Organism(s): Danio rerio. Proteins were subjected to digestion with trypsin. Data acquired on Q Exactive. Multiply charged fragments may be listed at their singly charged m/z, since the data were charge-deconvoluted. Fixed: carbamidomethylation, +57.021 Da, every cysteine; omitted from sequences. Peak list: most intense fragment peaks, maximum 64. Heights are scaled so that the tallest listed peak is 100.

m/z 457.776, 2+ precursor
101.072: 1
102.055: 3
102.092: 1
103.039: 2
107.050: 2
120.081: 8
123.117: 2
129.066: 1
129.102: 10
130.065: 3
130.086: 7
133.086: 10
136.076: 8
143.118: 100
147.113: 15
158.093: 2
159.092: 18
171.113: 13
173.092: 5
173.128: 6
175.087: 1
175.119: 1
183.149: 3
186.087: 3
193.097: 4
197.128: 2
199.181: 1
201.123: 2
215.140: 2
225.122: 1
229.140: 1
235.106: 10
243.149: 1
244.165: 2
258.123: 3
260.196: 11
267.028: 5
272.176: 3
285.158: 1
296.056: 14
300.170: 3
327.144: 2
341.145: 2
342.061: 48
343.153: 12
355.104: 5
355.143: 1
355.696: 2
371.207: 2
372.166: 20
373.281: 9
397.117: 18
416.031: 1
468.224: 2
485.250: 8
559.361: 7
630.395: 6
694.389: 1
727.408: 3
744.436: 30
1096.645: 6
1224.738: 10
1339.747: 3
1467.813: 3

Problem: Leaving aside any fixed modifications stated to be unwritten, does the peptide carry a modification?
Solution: No, there is none to report.

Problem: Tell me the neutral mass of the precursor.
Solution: M = (m/z − 1.00728) × 2 = 913.537 Da.

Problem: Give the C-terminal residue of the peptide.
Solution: K, lysine.

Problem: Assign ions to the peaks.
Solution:
y1	147.113
y2	260.196
y3	373.281
y4	559.361
y5	630.395
y6	744.436
b2	171.113
b3	285.158
y1-H2O	129.102
y1-NH3	130.086
y6-NH3	727.408
a2	143.118
internal-NA-CO	158.093
internal-NA	186.087
internal-AW	258.123
internal-WL-CO	272.176
internal-WL	300.170
internal-AWL	371.207
internal-NAW	372.166
internal-INAW	485.250
immonium W	159.092

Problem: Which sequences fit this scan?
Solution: GINAWLLK 99%

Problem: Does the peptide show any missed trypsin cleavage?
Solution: Count: 0.

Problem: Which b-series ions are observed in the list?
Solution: b2 and b3.